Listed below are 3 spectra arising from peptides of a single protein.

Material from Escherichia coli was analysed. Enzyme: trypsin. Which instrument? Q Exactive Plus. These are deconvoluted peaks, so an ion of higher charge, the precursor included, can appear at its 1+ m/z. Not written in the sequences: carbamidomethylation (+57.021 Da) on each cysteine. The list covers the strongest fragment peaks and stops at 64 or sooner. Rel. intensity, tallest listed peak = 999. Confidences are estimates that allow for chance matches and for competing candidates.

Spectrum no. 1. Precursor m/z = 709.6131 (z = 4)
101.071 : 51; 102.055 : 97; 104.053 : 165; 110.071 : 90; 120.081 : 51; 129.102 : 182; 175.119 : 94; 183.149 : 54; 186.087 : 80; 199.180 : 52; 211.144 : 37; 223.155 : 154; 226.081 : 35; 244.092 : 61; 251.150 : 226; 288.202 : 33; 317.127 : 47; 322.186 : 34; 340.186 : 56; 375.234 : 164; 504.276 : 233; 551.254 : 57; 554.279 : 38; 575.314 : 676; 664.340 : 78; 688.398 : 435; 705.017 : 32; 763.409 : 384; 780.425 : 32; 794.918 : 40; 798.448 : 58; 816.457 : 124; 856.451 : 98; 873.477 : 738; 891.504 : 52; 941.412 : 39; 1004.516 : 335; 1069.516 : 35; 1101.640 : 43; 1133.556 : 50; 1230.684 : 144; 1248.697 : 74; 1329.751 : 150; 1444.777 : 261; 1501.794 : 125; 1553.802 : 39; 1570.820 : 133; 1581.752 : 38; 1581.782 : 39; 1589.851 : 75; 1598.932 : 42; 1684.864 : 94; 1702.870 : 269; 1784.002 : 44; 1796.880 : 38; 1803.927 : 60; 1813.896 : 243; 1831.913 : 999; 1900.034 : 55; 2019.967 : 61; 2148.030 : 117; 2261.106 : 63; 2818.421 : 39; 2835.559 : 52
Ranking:
1) HIAGGDLVKPIEVDGSNEMGQLAESLR 0.99
Fragment ions:
101.071 : 51 (immonium Q); 102.055 : 97 (immonium E); 104.053 : 165 (immonium M); 110.071 : 90 (immonium H); 120.081 : 51 (none); 129.102 : 182 (none); 175.119 : 94 (y1); 183.149 : 54 (internal-PI-CO); 186.087 : 80 (internal-GQ); 199.180 : 52 (none); 211.144 : 37 (internal-PI); 223.155 : 154 (a2); 226.081 : 35 (internal-NE-H2O); 244.092 : 61 (internal-NE); 251.150 : 226 (b2); 288.202 : 33 (y2); 317.127 : 47 (internal-MGQ); 322.186 : 34 (b3); 340.186 : 56 (internal-PIE); 375.234 : 164 (y3); 504.276 : 233 (y4); 551.254 : 57 (b6); 554.279 : 38 (internal-PIEVD); 575.314 : 676 (y5); 664.340 : 78 (b7); 688.398 : 435 (y6); 705.017 : 32 (none); 763.409 : 384 (b8); 780.425 : 32 (none); 794.918 : 40 (b16++); 798.448 : 58 (y7-H2O); 816.457 : 124 (y7); 856.451 : 98 (y8-NH3); 873.477 : 738 (y8); 891.504 : 52 (b9); 941.412 : 39 (none); 1004.516 : 335 (y9); 1069.516 : 35 (none); 1101.640 : 43 (b11); 1133.556 : 50 (y10); 1230.684 : 144 (b12); 1248.697 : 74 (none); 1329.751 : 150 (b13); 1444.777 : 261 (b14); 1501.794 : 125 (b15); 1553.802 : 39 (none); 1570.820 : 133 (b16-H2O); 1581.752 : 38 (none); 1581.782 : 39 (none); 1589.851 : 75 (none); 1598.932 : 42 (none); 1684.864 : 94 (b17-H2O); 1702.870 : 269 (b17); 1784.002 : 44 (none); 1796.880 : 38 (none); 1803.927 : 60 (a18); 1813.896 : 243 (b18-H2O); 1831.913 : 999 (b18); 1900.034 : 55 (none); 2019.967 : 61 (b20); 2148.030 : 117 (b21); 2261.106 : 63 (b22); 2818.421 : 39 (none); 2835.559 : 52 (none)

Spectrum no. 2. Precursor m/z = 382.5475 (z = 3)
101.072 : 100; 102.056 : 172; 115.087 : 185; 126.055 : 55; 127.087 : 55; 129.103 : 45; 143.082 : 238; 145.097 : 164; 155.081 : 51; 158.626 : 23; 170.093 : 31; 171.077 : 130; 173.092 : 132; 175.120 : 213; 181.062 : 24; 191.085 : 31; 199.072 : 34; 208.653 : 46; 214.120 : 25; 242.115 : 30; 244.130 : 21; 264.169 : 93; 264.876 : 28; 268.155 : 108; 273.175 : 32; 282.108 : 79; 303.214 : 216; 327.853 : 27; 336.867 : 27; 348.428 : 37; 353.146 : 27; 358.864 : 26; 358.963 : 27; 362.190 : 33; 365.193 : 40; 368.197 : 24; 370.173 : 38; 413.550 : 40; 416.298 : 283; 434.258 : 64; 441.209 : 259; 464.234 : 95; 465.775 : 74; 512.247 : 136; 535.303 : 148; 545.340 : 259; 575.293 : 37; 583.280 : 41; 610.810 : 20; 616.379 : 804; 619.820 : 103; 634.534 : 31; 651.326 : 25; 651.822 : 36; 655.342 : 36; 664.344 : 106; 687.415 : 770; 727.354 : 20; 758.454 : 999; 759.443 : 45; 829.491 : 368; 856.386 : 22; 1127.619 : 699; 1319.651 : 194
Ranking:
1) QSTAAAAEIKR 0.99
Fragment ions:
101.072 : 100 (a1); 102.056 : 172 (immonium E); 115.087 : 185 (internal-AA-CO); 126.055 : 55 (none); 127.087 : 55 (none); 129.103 : 45 (none); 143.082 : 238 (internal-AA); 145.097 : 164 (internal-TA-CO); 155.081 : 51 (internal-TA-H2O); 158.626 : 23 (none); 170.093 : 31 (none); 171.077 : 130 (none); 173.092 : 132 (internal-TA); 175.120 : 213 (y1); 181.062 : 24 (none); 191.085 : 31 (none); 199.072 : 34 (b2-NH3); 208.653 : 46 (y3++); 214.120 : 25 (internal-AAA); 242.115 : 30 (none); 244.130 : 21 (internal-TAA); 264.169 : 93 (y4-H2O++); 264.876 : 28 (none); 268.155 : 108 (none); 273.175 : 32 (y4++); 282.108 : 79 (none); 303.214 : 216 (y2); 327.853 : 27 (none); 336.867 : 27 (none); 348.428 : 37 (none); 353.146 : 27 (none); 358.864 : 26 (none); 358.963 : 27 (none); 362.190 : 33 (none); 365.193 : 40 (none); 368.197 : 24 (none); 370.173 : 38 (b4-H2O); 413.550 : 40 (none); 416.298 : 283 (y3); 434.258 : 64 (none); 441.209 : 259 (b5-H2O); 464.234 : 95 (none); 465.775 : 74 (y9++); 512.247 : 136 (b6-H2O); 535.303 : 148 (none); 545.340 : 259 (y4); 575.293 : 37 (none); 583.280 : 41 (b7-H2O); 610.810 : 20 (none); 616.379 : 804 (y5); 619.820 : 103 (none); 634.534 : 31 (none); 651.326 : 25 (none); 651.822 : 36 (none); 655.342 : 36 (none); 664.344 : 106 (none); 687.415 : 770 (y6); 727.354 : 20 (none); 758.454 : 999 (y7); 759.443 : 45 (none); 829.491 : 368 (y8); 856.386 : 22 (none); 1127.619 : 699 (none); 1319.651 : 194 (none)

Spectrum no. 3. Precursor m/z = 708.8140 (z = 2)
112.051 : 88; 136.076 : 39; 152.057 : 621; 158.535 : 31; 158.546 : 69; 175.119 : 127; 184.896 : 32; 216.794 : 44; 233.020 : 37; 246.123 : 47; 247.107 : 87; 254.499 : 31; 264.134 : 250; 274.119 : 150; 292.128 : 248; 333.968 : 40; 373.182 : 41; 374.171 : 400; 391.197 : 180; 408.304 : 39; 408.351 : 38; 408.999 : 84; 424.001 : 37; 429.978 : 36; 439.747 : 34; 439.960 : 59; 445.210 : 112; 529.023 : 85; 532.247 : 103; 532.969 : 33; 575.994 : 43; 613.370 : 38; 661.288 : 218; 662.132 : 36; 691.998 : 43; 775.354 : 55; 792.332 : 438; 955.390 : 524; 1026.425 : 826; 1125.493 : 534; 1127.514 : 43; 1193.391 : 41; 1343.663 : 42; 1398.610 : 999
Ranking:
1) QYVAYMEQNDR 0.99
Fragment ions:
112.051 : 88 (none); 136.076 : 39 (immonium Y); 152.057 : 621 (none); 158.535 : 31 (none); 158.546 : 69 (none); 175.119 : 127 (y1); 184.896 : 32 (none); 216.794 : 44 (none); 233.020 : 37 (none); 246.123 : 47 (none); 247.107 : 87 (none); 254.499 : 31 (none); 264.134 : 250 (a2); 274.119 : 150 (b2-H2O); 292.128 : 248 (b2); 333.968 : 40 (none); 373.182 : 41 (b3-H2O); 374.171 : 400 (b3-NH3); 391.197 : 180 (b3); 408.304 : 39 (none); 408.351 : 38 (none); 408.999 : 84 (none); 424.001 : 37 (none); 429.978 : 36 (none); 439.747 : 34 (none); 439.960 : 59 (none); 445.210 : 112 (b4-NH3); 529.023 : 85 (none); 532.247 : 103 (y4); 532.969 : 33 (none); 575.994 : 43 (none); 613.370 : 38 (none); 661.288 : 218 (y5); 662.132 : 36 (none); 691.998 : 43 (none); 775.354 : 55 (none); 792.332 : 438 (y6); 955.390 : 524 (y7); 1026.425 : 826 (y8); 1125.493 : 534 (y9); 1127.514 : 43 (none); 1193.391 : 41 (none); 1343.663 : 42 (none); 1398.610 : 999 (none)

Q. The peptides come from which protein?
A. Methyl-accepting chemotaxis protein I (tsr, P02942).

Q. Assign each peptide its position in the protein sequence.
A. QSTAAAAEIKR (117-127), QYVAYMEQNDR (166-176), HIAGGDLVKPIEVDGSNEMGQLAESLR (231-257).

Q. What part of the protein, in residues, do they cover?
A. 49 of the 551 residues, or 9%.